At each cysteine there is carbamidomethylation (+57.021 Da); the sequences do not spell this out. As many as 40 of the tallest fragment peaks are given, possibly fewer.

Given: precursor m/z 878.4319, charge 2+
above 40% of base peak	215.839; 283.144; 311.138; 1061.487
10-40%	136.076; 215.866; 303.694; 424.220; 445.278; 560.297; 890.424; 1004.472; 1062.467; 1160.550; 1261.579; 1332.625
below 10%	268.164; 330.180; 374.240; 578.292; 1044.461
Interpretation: FYIATVGNNSEDAQVK (confidence 99%)
Monoisotopic mass: 1754.8475 Da
Precursor mass error: +1.0 ppm
Bonds covered: 10 of 15
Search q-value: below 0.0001
Measured neutral mass: 1754.849 Da
What each peak is:
374.240  y3
445.278  y4
560.297  y5
890.424  y8
1004.472  y9
1061.487  y10
1160.550  y11
1261.579  y12
1332.625  y13
311.138  b2
424.220  b3
1044.461  y10-17
578.292  b5-18
283.144  a2
136.076  immonium Y

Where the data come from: The origin of the sample is Streptococcus mutans serotype C. The sample: material: cytoplasmic membrane; medium: Terleckyj defined medium; genotype: sfp deletion. The digestion used trypsin. The measurements were made on Q Exactive HF.